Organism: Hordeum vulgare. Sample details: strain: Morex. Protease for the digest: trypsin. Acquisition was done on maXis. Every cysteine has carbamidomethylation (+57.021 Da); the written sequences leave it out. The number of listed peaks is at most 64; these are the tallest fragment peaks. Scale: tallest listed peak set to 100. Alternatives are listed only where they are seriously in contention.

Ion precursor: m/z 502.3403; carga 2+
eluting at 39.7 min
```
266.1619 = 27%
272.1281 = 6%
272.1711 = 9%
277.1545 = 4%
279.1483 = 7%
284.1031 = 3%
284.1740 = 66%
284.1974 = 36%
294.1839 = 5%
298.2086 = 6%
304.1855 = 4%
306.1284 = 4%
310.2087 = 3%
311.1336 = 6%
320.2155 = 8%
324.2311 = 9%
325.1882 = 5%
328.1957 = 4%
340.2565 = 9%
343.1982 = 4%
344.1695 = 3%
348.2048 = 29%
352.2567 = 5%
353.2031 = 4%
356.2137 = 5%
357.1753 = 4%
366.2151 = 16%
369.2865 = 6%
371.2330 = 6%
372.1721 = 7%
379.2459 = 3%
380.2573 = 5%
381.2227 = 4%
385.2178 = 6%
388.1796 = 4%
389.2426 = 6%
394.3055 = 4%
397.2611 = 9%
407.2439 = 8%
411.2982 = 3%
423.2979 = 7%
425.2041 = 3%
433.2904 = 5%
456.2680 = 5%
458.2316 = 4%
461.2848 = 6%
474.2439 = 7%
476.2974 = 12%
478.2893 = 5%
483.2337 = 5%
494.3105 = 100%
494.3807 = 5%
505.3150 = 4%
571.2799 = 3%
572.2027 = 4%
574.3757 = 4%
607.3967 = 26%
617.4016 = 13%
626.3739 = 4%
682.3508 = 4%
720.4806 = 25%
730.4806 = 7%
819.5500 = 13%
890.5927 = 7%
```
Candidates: {"IAVLLPLHK": "almost certain, 99%"}
Mods: none; Monoisotopic mass: 1002.6590 Da; Cleavages seen: 7 of 8; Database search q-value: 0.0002; Observed mass: 1002.666 Da; Order not shown by the fragments: H8-K9
Explained peaks: 284.1740: y2, 397.2611: y3, 494.3105: y4, 607.3967: y5, 720.4806: y6, 819.5500: y7, 890.5927: y8, 284.1974: b3, 266.1619: y2-H2O, 379.2459: y3-H2O, 476.2974: y4-H2O, 324.2311: int(LLP), 348.2048: int(PLH), 423.2979: int(VLLP)